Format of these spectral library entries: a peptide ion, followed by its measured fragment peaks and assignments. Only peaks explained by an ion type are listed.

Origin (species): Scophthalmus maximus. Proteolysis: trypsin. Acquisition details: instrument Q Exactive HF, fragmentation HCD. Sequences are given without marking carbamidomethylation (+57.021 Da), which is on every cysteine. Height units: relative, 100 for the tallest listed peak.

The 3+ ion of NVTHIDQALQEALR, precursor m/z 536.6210
110.071 9 imm. H
175.119 25 y1
186.124 24 a2
214.119 8 b2
239.114 9 internal-TH
242.151 6 internal-LQ
244.093 7 internal-DQ
288.204 7 y2
299.668 12 y5-H2O^2
359.241 21 y3
404.703 9 b7^2
431.709 5 b8-NH3^2
440.221 7 b8^2
452.226 6 b4
470.272 5 y4-H2O
488.280 41 y4
565.310 8 b5
598.328 9 y5-H2O
599.314 25 y5-NH3
616.341 100 y5
625.311 6 b11^2
680.339 13 b6
697.871 6 y12^2
698.377 8 y12^2 iso1
729.425 28 y6
800.462 7 y7
804.429 22 parent^2
808.393 28 b7
851.441 5 a8
862.407 11 b8-NH3
879.430 60 b8
992.515 7 b9
Certainty: 99%

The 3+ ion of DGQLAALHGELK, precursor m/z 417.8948
110.071 41 imm. H
129.102 66 y1-H2O
130.086 29 y1-NH3
145.061 54 a2
147.112 62 y1
157.134 40 internal-LA-CO
173.056 39 b2
185.129 28 internal-LA
186.088 32 internal-GQ
256.167 15 internal-LAA
260.197 42 y2
283.104 17 b3-H2O
292.165 39 y5^2
301.115 32 b3
322.189 13 internal-ALH
348.705 26 y6^2
384.223 45 y7^2
419.742 100 y8^2
437.217 18 internal-LHGE
446.259 46 y4
476.286 50 y9^2
531.305 18 y10-H2O^2
531.807 47 y10-NH3^2
560.316 19 y11-NH3^2
583.319 75 y5
696.404 42 y6
767.446 41 y7
838.469 44 y8
Certainty: 99%